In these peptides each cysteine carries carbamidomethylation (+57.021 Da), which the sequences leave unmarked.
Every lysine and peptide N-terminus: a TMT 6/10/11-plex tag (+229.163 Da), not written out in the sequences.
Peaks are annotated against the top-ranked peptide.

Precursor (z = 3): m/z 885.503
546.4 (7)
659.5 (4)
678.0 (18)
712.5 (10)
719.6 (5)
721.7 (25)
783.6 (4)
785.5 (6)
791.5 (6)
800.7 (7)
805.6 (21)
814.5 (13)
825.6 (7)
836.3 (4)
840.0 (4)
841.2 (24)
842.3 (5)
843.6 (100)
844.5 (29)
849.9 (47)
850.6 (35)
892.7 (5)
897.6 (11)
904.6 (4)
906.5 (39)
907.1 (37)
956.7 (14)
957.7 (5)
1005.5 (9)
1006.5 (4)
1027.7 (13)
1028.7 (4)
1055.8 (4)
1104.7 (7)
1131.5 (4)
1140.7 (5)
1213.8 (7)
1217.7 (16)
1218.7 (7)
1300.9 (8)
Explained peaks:
y3 +GLK: 546.4
y4 +L: 659.5
y6 +PS: 843.6
y7 +I: 956.7
y8 +A: 1027.7
y9 +W: 1213.8
y10 +S: 1300.9
y11(2+) +H: 719.6
b7: 1005.5
b8 +V: 1104.7
b9 +L: 1217.7
b10(2+) +H: 678.0
b11(2+) +S: 721.7
b12(2+) +W: 814.5
b13(2+) +A: 849.9
b14(2+) +I: 906.5
b11-18(2+): 712.5
b12-18(2+): 805.6
b13-18(2+): 841.2
b14-18(2+): 897.6
y6 13C: 844.5
y7 13C: 957.7
b7 13C: 1006.5
y8 13C: 1028.7
b9 13C: 1218.7
Candidate peptides:
1. MLISSEDVLHSWAIPSLGLK, 99%
Molecular formula: C116[13C]8H202N26[15N]2O33S; Intensity explained: 76%; Protein: Cytochrome c oxidase subunit 2 (Mt-co2, Q5UAJ6); Protein positions: 152-171; Protein's organism: Rattus norvegicus; Observed mass: 2653.487 Da

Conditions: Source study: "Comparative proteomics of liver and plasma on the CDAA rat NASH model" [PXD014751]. Sample origin: Rattus norvegicus. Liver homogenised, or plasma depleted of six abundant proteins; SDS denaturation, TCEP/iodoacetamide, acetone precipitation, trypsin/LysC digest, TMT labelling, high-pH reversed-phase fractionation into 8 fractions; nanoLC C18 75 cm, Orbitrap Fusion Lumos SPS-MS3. The sample: strain: Han Wistar (RjHan:WI); time: 12 weeks on diet; diet: CDAA and CSAA animals mixed in one TMT plex. Proteins were digested with trypsin. The fragmentation method was CID, and the measurements were made on Orbitrap Fusion Lumos. Expect fragment mass errors of up to 0.5 m/z.